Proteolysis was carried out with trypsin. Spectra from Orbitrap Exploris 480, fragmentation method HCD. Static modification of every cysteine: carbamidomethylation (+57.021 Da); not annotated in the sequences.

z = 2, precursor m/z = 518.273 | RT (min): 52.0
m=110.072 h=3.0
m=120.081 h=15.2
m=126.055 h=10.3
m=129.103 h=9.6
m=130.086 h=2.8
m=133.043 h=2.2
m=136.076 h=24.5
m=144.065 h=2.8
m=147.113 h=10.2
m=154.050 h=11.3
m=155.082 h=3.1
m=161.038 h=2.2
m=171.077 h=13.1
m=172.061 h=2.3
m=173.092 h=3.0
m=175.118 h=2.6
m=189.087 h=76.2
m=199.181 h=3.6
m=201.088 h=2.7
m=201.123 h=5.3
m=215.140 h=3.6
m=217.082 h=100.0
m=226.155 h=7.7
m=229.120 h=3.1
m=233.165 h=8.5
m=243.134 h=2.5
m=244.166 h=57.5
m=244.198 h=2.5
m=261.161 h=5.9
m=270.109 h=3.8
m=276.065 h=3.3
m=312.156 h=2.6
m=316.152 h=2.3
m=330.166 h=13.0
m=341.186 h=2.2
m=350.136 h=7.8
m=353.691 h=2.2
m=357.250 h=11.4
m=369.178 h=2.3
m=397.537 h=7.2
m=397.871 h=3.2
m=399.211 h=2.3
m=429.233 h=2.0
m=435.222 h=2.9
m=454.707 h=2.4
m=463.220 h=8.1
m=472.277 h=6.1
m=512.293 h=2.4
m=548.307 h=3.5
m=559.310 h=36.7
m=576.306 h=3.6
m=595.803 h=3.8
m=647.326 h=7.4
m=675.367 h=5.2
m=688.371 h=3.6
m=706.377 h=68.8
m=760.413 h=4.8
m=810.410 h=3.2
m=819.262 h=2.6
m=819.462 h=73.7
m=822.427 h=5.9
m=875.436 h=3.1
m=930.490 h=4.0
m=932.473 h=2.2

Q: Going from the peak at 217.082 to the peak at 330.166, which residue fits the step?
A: The residue mass of leucine or isoleucine (L/I) is 113.084, which matches the gap of 113.084.

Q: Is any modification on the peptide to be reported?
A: The answer is no.

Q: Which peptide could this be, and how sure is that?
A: SELFSDLPK
Estimated probability: 99%

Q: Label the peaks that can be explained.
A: 147.113 y1 | 244.166 y2 | 357.250 y3 | 472.277 y4 | 559.310 y5 | 706.377 y6 | 353.691 y6^2 | 819.462 y7 | 217.082 b2 | 330.166 b3 | 129.103 y1-18 | 130.086 y1-17 | 226.155 y2-18 | 688.371 y6-18 | 930.490 y8-18 | 312.156 b3-18 | 189.087 a2 | 201.123 internal DL-28 | 215.140 internal EL-28 | 229.120 internal DL | 233.165 internal LF-28 | 243.134 internal EL | 261.161 internal LF | 316.152 internal SDL | 350.136 internal FSD | 463.220 internal LFSD | 120.081 imm. F

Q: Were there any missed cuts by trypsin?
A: No missed sites.